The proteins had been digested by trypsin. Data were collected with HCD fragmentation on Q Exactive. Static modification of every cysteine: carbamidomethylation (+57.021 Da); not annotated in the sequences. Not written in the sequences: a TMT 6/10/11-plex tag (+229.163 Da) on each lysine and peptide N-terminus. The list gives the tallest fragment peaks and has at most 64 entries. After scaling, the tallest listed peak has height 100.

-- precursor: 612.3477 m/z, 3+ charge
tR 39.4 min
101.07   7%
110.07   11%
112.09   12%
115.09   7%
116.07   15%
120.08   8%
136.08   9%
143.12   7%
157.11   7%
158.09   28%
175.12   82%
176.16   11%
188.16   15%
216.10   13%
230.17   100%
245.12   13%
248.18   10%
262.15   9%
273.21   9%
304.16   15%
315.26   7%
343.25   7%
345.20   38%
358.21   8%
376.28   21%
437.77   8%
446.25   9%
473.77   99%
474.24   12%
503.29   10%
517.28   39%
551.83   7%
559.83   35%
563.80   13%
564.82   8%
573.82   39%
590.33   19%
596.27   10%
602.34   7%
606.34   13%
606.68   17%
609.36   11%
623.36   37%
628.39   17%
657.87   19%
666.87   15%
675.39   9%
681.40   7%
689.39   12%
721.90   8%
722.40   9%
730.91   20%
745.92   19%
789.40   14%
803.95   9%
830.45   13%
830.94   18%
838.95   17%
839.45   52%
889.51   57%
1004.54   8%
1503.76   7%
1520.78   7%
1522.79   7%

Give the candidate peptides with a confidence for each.
DEKDSLVSQLSR (99%)

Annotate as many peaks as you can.
101.07 = immonium Q, 112.09 = immonium R-NH3, 157.11 = y_1-H2O, 158.09 = y_1-NH3, 175.12 = y_1, 216.10 = internal SQ, 230.17 = tag ion, 245.12 = y_2-NH3, 262.15 = y_2, 345.20 = b_1, 358.21 = y_3-NH3, 446.25 = a_2, 473.77 = b_4++, 474.24 = b_2, 503.29 = y_4, 517.28 = b_5++, 564.82 = b_6-H2O++, 573.82 = b_6++, 590.33 = y_5, 606.34 = precursor-H2O+++, 606.68 = precursor-H2O+++ M+1, 623.36 = b_7++, 657.87 = b_8-H2O++, 666.87 = b_8++, 681.40 = y_10++, 689.39 = y_6, 721.90 = b_9-H2O++, 722.40 = b_9-H2O++ M+1, 730.91 = b_9++, 745.92 = y_11++, 889.51 = y_8, 1004.54 = y_9

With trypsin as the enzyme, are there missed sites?
1 altogether: after K3.

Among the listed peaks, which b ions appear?
b1, b2, b4, b5, b6, b7, b8 and b9.

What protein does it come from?
Myosin-1 (Myh1, Q5SX40), residues 1299 to 1310.